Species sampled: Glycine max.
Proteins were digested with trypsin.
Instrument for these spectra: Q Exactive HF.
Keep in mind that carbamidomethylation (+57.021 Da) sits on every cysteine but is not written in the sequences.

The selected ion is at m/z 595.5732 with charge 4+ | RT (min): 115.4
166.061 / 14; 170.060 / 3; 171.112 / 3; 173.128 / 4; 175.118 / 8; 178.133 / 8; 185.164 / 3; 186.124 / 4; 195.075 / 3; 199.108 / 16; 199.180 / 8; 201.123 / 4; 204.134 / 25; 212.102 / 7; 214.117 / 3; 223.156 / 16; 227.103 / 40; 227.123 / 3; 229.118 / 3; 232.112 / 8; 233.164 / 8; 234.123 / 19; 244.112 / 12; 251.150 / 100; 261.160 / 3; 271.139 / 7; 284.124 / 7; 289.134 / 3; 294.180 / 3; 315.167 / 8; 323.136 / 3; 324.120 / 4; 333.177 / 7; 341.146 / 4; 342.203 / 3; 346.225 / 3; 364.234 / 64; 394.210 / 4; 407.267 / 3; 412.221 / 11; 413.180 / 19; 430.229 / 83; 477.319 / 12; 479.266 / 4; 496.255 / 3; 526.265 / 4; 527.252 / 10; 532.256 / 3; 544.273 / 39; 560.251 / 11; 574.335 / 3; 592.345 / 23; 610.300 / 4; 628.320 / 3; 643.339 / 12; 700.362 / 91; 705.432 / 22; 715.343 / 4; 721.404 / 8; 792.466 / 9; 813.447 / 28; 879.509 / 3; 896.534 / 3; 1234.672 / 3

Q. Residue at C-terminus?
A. K, lysine.

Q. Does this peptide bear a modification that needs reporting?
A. No, none.

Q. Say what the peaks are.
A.
204.134: y2
333.177: y3
430.229: y4
544.273: y5
643.339: y6
700.362: y7
813.447: y8
251.150: b2
364.234: b3
477.319: b4
592.345: b5
705.432: b6
792.466: b7
186.124: y2-H2O
315.167: y3-H2O
412.221: y4-H2O
526.265: y5-H2O
527.252: y5-NH3
346.225: b3-H2O
574.335: b5-H2O
223.156: a2
171.112: int. LG
173.128: int. LS-CO
199.108: int. PE-CO
201.123: int. LS
212.102: int. NP
214.117: int. VN
227.103: int. PE
229.118: int. ID
233.164: int. FL-CO
261.160: int. FL
271.139: int. GVN
284.124: int. PEG
323.136: int. NPE-H2O
341.146: int. NPE
342.203: int. LID
413.180: int. PEW
560.251: int. PEWF

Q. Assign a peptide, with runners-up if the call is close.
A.
#1 LHLIDLSSKPEWFLGVNPEGK [0.99]